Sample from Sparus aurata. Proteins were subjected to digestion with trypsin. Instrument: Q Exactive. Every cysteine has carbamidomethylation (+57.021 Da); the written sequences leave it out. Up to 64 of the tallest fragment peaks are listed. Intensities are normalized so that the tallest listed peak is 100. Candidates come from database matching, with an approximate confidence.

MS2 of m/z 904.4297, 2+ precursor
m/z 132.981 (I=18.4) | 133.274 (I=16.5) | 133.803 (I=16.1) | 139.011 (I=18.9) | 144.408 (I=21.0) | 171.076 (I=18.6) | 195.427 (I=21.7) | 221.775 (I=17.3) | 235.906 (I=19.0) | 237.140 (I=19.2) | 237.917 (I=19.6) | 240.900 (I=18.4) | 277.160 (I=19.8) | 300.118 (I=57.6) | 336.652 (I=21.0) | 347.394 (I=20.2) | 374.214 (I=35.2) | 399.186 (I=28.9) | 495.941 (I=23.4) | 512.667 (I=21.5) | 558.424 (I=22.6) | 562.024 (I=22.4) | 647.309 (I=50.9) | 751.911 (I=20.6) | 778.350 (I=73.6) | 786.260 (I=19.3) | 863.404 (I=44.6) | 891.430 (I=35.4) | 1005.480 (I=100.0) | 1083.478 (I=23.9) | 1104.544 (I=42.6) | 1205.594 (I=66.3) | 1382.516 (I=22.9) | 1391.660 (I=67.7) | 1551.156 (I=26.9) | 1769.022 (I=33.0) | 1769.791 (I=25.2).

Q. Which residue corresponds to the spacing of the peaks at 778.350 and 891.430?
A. Observed 113.080, residue mass 113.084, matched to leucine or isoleucine (L/I).

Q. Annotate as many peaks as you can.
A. y3 = 374.214; y6 = 647.309; y7 = 778.350; y8 = 891.430; y9 = 1005.480; y10 = 1104.544; y11 = 1205.594; y13 = 1391.660; b3-H2O = 300.118; b4-H2O = 399.186

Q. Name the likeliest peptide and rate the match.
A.
  ESTVGETVNLMSADAQR (99%)

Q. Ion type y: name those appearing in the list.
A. y3, y6, y7, y8, y9, y10, y11 and y13.

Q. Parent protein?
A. ATP-binding cassette, sub-family C (CFTR/MRP), member 2 (abcc2, A0A671YF49), residues 450 to 466.

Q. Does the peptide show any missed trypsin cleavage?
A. None.